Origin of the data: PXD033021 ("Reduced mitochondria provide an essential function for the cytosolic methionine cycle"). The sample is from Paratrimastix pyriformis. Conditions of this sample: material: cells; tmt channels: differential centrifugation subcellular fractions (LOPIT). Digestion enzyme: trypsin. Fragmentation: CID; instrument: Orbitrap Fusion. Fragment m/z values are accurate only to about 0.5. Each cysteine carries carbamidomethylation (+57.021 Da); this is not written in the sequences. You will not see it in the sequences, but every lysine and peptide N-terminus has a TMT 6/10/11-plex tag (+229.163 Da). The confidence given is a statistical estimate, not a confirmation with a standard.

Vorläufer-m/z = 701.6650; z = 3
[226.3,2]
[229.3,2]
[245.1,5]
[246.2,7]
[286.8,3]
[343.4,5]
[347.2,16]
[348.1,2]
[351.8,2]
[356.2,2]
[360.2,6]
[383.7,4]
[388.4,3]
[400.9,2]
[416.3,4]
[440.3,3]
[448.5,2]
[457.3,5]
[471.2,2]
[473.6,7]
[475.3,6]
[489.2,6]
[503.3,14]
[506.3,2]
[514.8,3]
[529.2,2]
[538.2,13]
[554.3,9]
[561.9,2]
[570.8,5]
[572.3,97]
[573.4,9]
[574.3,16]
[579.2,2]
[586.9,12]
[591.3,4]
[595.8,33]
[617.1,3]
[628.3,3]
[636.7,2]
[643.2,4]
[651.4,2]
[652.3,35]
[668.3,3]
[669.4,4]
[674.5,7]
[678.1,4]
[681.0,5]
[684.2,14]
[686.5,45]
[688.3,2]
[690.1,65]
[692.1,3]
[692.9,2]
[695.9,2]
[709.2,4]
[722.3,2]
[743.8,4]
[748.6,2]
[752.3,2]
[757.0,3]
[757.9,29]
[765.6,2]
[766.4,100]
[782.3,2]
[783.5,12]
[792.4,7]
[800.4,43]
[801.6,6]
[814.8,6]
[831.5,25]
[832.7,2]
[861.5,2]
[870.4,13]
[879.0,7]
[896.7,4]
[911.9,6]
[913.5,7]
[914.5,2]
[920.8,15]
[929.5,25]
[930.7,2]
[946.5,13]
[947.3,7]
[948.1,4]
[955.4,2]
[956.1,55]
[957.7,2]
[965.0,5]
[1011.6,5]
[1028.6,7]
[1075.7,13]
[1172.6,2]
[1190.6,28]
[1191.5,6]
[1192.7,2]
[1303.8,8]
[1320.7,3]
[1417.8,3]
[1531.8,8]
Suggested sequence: SADAQEDEDLNNPQTAR (99%)
Mods: only the fixed ones | Elemental formula: C81[13C]4H136N25[15N]O36 | Theoretical neutral mass: 2101.9715 Da | Error: +0.8 ppm | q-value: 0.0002 | Organism: Paratrimastix pyriformis | Measured neutral mass: 2101.973 Da | Residues the ladder does not order: S1-A2, Q5-E6, P13-Q14
Peak annotations:
m/z 246.2: y2+
m/z 286.8: y5++
m/z 347.2: y3+
m/z 388.4: b2+
m/z 503.3: b3+
m/z 514.8: y9++
m/z 538.2: b8++
m/z 554.3: y5-H2O+
m/z 572.3: y5+
m/z 573.4: y5+ isotope
m/z 574.3: b4+
m/z 586.9: b9-H2O++
m/z 595.8: b9++
m/z 636.7: y11++
m/z 652.3: b10++
m/z 668.3: y6-H2O+
m/z 669.4: y6-NH3+
m/z 686.5: y6+
m/z 765.6: y13++
m/z 766.4: b12++
m/z 800.4: y7+
m/z 831.5: b6+
m/z 879.0: b14++
m/z 913.5: y8+
m/z 914.5: y8+ isotope
m/z 929.5: b15++ or b7-NH3+
m/z 946.5: b7+
m/z 947.3: b7+ isotope
m/z 956.1: b16-H2O++
m/z 965.0: b16++
m/z 1028.6: y9+
m/z 1075.7: b8+
m/z 1190.6: b9+
m/z 1191.5: b9+ isotope
m/z 1303.8: b10+
m/z 1531.8: b12+